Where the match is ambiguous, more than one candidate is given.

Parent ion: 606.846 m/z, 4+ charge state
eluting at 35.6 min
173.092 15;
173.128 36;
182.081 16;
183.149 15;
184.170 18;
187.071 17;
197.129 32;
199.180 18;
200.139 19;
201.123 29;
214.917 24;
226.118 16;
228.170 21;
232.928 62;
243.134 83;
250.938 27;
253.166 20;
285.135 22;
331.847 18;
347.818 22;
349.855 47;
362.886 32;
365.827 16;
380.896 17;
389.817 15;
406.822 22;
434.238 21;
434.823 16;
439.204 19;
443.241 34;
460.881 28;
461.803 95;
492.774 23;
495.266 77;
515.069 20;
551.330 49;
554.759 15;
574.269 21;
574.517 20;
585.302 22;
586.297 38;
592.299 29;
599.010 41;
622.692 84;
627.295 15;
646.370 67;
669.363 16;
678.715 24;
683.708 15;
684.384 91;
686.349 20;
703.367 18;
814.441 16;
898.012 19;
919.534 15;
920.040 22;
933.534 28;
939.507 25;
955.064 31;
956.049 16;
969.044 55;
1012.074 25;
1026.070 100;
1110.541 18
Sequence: LREGETKAVKTVRTPGAAANLEL 90%
Intensity explained: 38%
Backbone bonds with an ion: 9 of 22
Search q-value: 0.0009
From protein: Alpha-1B-glycoprotein (A1BG, P04217)
Position in protein: 435-457
Taxon: Homo sapiens
Precursor neutral mass: 2423.355 Da
Residues whose order the peaks leave open: L1-E5, K10-A17, L21-L23
Annotation:
173.092 15 = ?;
173.128 36 = ?;
182.081 16 = ?;
183.149 15 = ?;
184.170 18 = ?;
187.071 17 = ?;
197.129 32 = ?;
199.180 18 = ?;
200.139 19 = ?;
201.123 29 = ?;
214.917 24 = ?;
226.118 16 = internal PGA;
228.170 21 = ?;
232.928 62 = ?;
243.134 83 = y2-H2O;
250.938 27 = ?;
253.166 20 = b2-NH3;
285.135 22 = ?;
331.847 18 = ?;
347.818 22 = ?;
349.855 47 = ?;
362.886 32 = ?;
365.827 16 = ?;
380.896 17 = ?;
389.817 15 = ?;
406.822 22 = ?;
434.238 21 = b8-H2O++;
434.823 16 = ?;
439.204 19 = ?;
443.241 34 = b8++;
460.881 28 = ?;
461.803 95 = ?;
492.774 23 = b9++;
495.266 77 = ?;
515.069 20 = ?;
551.330 49 = ?;
554.759 15 = ?;
574.269 21 = ?;
574.517 20 = ?;
585.302 22 = b5;
586.297 38 = ?;
592.299 29 = ?;
599.010 41 = b17+++;
622.692 84 = b18+++;
627.295 15 = ?;
646.370 67 = b19+++;
669.363 16 = ?;
678.715 24 = ?;
683.708 15 = ?;
684.384 91 = b20+++;
686.349 20 = b6;
703.367 18 = ?;
814.441 16 = b7;
898.012 19 = b17++;
919.534 15 = ?;
920.040 22 = ?;
933.534 28 = b18++;
939.507 25 = ?;
955.064 31 = ?;
956.049 16 = ?;
969.044 55 = b19++;
1012.074 25 = ?;
1026.070 100 = b20++;
1110.541 18 = ?

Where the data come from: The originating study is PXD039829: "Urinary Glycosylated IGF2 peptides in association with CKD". The sample analysed here came from Homo sapiens. Experimental condition: material: urine; method: CE-MS/MS, Orbitrap Velos, positive mode, HCD. Data were acquired on peptides that had not been treated with a protease.